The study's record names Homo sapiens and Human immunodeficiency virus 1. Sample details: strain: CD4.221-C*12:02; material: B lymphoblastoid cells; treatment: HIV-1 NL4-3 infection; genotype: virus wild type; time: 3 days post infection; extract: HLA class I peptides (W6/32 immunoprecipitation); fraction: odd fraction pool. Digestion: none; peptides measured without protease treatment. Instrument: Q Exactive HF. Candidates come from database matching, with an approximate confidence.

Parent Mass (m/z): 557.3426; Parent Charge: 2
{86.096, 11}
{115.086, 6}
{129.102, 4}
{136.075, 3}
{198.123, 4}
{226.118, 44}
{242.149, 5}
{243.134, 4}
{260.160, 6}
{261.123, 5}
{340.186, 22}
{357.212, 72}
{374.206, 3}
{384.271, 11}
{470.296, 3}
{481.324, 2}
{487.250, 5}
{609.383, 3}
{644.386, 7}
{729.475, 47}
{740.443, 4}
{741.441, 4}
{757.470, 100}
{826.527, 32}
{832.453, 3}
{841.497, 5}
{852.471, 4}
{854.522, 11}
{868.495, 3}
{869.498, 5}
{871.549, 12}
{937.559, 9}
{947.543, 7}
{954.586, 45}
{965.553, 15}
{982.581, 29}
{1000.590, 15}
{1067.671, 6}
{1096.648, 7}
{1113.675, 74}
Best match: RVKPYLPQI
Chance of being right: 99%
Theoretical neutral mass: 1112.6706 Da; Mass error: +0.0 ppm; Explained intensity: 85%; Bonds covered: 6 of 8; Taxon: Homo sapiens; Measured neutral mass: 1112.671 Da; Order not shown by the fragments: R1-K3
Assigned peaks:
86.096 L/I immonium
136.075 Y immonium
198.123 internal PQ-CO
226.118 internal PQ
242.149 y2-H2O+
243.134 y2-NH3+
260.160 y2+
261.123 internal PY
340.186 y3-NH3+
357.212 y3+
374.206 internal PYL
384.271 b3+
470.296 y4+
481.324 b4+
644.386 b5+
729.475 a6+
740.443 b6-NH3+
757.470 b6+
826.527 a7+
854.522 b7+
954.586 a8+
965.553 b8-NH3+
982.581 b8+
1113.675 parent+